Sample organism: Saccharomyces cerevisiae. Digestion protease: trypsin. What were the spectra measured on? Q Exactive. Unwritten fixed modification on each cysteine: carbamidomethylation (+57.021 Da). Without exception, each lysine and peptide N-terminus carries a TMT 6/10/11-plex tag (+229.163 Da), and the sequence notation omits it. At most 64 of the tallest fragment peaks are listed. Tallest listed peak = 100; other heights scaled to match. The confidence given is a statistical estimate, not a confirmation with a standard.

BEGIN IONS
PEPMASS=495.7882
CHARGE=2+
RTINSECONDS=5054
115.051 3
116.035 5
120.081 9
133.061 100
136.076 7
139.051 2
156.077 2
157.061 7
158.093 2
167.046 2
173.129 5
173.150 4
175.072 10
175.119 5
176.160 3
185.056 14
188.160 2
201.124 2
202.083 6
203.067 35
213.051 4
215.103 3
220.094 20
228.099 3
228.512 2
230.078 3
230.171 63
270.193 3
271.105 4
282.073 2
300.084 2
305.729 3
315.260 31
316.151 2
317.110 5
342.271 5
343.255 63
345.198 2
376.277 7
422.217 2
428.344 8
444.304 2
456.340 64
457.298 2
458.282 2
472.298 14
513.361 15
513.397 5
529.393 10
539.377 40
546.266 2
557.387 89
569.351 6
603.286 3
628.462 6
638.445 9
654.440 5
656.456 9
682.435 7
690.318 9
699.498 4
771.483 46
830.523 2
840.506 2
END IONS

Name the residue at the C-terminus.
Residue: asparagine (N).

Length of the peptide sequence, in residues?
It has 7 residues.

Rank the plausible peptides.
- ILTVDSN (confidence 0.99)

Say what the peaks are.
133.061 y1 | 557.387 b3 | 456.340 b2 | 343.255 b1 | 230.171 cleaved tag | 771.483 b5 | 539.377 b3-H2O | 203.067 y2-NH3 | 315.260 a1 | 220.094 y2 | 529.393 a3 | 656.456 b4 | 638.445 b4-H2O | 428.344 a2 | 628.462 a4 | 202.083 y2-H2O | 173.129 int TV-CO | 317.110 y3-H2O | 116.035 y1-NH3 | 215.103 int VD | 115.051 y1-H2O | 840.506 b6-H2O | 201.124 int TV | 316.151 int TVD